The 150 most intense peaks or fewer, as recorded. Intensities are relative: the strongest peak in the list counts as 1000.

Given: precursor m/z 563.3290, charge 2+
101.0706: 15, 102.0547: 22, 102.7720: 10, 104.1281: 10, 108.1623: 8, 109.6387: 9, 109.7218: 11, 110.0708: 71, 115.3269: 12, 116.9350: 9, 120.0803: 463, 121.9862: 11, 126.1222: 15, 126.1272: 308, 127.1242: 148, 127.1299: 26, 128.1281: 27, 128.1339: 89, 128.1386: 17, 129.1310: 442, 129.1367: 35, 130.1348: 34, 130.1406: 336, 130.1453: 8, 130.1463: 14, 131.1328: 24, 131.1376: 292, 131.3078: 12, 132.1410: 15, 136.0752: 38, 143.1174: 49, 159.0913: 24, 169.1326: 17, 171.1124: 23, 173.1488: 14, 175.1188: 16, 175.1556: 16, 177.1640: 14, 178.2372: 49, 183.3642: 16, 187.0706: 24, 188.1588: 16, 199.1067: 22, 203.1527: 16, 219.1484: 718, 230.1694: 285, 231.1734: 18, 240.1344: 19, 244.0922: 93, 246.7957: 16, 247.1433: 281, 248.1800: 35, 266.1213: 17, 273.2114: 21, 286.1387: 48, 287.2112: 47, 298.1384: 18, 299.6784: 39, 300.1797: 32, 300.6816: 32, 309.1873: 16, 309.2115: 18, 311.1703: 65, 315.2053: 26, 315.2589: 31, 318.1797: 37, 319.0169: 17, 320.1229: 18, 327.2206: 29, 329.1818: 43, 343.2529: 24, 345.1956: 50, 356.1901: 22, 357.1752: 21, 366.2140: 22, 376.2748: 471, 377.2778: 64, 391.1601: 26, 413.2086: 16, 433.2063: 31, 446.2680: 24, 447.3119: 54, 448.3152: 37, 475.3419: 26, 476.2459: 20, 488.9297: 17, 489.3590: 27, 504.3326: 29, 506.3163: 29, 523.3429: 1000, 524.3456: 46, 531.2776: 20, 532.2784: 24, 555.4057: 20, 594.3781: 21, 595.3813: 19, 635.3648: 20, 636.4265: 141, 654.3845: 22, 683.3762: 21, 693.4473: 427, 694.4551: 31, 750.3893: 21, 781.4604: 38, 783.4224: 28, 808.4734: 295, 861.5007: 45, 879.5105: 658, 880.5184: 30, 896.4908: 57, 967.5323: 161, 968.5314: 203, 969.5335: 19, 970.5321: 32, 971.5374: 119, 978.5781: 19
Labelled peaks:
ion	m/z
y1 +K(tmt)	376.2748
y2 +F	523.3429
y3 +I	636.4265
y4 +G	693.4473
y5 +D	808.4734
y6 +A	879.5105
y7 +V	978.5781
b2 +FV	247.1433
b3 +A	318.1797
b4 +D	433.2063
y2-NH3	506.3163
y6-H2O	861.5007
a2	219.1484
int. VA-CO	143.1174
int. VA	171.1124
int. AD	187.0706
int. ADG	244.0922
int. VAD	286.1387
int. ADGI	357.1752
imm F	120.0803
whole tag	230.1694
reporter ion	126.1222
reporter ion	126.1272
reporter ion	127.1242
reporter ion	127.1299
reporter ion	128.1281
reporter ion	128.1339
reporter ion	128.1386
reporter ion	129.1310
reporter ion	129.1367
reporter ion	130.1348
reporter ion	130.1406
reporter ion	130.1453
reporter ion	130.1463
reporter ion	131.1328
reporter ion	131.1376
reporter ion M+1	132.1410
whole tag M+1	231.1734
y1 M+1	377.2778
y2 M+1	524.3456
y4 M+1	694.4551
y6 M+1	880.5184
Matches:
1) FVADGIFK(tmt) - near certain
Mods: a TMT 6/10/11-plex tag on K8; Molecular formula: C52[13C]4H85N10[15N]O13; Theoretical neutral mass: 1124.6433 Da; Precursor error: +0.1 ppm; Explained intensity: 76%; Backbone bonds with an ion: 7 of 7; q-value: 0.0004; Species: Felis catus; Order not shown by the fragments: none

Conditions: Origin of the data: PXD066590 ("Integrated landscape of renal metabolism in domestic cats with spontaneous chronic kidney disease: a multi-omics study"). Sample source (organism): Felis catus. Sample details: material: kidney cortex. Digested with trypsin. Note that the instrument was Orbitrap Fusion Lumos.